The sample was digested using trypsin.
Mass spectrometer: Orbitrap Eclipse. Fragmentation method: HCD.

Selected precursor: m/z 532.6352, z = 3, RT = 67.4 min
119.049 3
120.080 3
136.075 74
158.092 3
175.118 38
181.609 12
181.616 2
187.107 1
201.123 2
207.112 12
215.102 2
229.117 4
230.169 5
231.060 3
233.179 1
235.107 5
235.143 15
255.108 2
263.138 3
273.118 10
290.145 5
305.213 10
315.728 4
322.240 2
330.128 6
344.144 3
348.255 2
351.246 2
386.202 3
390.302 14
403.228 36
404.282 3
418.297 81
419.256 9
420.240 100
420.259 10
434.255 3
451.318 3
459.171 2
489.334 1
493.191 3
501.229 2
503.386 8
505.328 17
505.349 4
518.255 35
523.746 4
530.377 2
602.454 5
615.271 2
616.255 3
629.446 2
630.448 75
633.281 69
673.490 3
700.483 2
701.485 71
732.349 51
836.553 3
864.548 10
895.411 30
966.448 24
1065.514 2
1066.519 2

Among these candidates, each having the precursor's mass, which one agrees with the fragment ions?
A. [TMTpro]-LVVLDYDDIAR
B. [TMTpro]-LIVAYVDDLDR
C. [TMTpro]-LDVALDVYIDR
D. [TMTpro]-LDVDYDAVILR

It is B, [TMTpro]-LIVAYVDDLDR. How many b and y ions match? 2 for A, 13 for B, 4 for C and 2 for D.

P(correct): 0.99
Assigned peaks: {"175.118": "y1", "290.145": "y2", "403.228": "y3", "518.255": "y4", "633.281": "y5", "732.349": "y6", "895.411": "y7", "966.448": "y8", "1065.514": "y9", "418.297": "b1", "630.448": "b3", "701.485": "b4", "864.548": "b5", "158.092": "y1-NH3", "273.118": "y2-NH3", "386.202": "y3-NH3", "501.229": "y4-NH3", "615.271": "y5-H2O", "616.255": "y5-NH3", "390.302": "a1", "503.386": "a2", "602.454": "a3", "673.490": "a4", "836.553": "a5", "187.107": "internal-VD-CO", "201.123": "internal-DL-CO", "207.112": "internal-AY-CO", "215.102": "internal-VD", "229.117": "internal-DL", "231.060": "internal-DD", "235.107": "internal-AY", "235.143": "internal-YV-CO", "263.138": "internal-YV", "330.128": "internal-VDD", "344.144": "internal-DDL", "459.171": "internal-DDLD", "493.191": "internal-YVDD", "136.075": "immonium Y", "305.213": "cleaved tag", "1066.519": "y9 isotope"}